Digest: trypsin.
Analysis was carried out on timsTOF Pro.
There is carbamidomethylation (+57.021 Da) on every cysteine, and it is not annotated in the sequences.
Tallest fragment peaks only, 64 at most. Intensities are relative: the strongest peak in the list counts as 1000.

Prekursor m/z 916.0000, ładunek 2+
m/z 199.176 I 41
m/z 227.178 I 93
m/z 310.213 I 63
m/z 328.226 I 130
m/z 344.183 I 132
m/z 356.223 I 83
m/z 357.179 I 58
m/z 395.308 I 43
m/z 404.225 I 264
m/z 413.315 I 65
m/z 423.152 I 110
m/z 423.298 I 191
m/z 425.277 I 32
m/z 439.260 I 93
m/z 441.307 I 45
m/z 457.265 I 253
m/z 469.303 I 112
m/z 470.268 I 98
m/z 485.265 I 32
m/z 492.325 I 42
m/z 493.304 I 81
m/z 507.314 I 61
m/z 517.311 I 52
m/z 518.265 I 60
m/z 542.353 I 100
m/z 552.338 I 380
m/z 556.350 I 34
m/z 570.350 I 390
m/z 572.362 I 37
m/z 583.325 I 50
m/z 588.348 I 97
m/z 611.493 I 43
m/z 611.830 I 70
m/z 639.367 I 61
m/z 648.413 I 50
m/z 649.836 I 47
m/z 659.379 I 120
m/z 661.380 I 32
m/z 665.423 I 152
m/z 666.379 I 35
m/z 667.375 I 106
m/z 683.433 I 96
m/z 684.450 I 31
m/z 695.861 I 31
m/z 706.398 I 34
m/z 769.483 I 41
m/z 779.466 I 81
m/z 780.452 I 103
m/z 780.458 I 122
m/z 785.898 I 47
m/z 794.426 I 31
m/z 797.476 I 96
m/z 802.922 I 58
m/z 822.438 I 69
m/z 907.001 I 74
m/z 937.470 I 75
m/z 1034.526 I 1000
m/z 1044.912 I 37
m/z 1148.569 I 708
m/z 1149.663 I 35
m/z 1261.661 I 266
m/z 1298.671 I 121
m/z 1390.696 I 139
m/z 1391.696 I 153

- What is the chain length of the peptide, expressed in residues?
  Length: 16 residues.

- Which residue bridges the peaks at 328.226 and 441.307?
  The peaks are 113.081 apart, matching leucine or isoleucine (L/I) with residue mass 113.084.

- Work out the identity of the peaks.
  227.178  b2
310.213  b3-H2O
328.226  b3
344.183  int(TIE)
357.179  int(ELN)
404.225  y3
413.315  a4
423.298  b4-H2O
441.307  b4
457.265  int(LTIE)
517.311  y4
542.353  a5
552.338  b5-H2O
570.350  b5
588.348  y5
659.379  y6
665.423  b6-H2O
683.433  b6
695.861  y12++
769.483  a7
779.466  b7-H2O
780.452  b7-NH3
797.476  b7
802.922  y14++
822.438  y7
907.001  precursor-H2O++
937.470  y8
1034.526  y9
1148.569  y10
1261.661  y11
1390.696  y12
1391.696  y12 13C

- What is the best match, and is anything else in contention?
  LLTIELNPDYAAITQR, secure

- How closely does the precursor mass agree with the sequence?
  Compared with the calculated m/z (916.0016), the error amounts to -1.8 ppm.

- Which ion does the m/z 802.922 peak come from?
  mz=802.922; ion=y14++; description=the last 14 residues (TIELNPDYAAITQR), charge 2+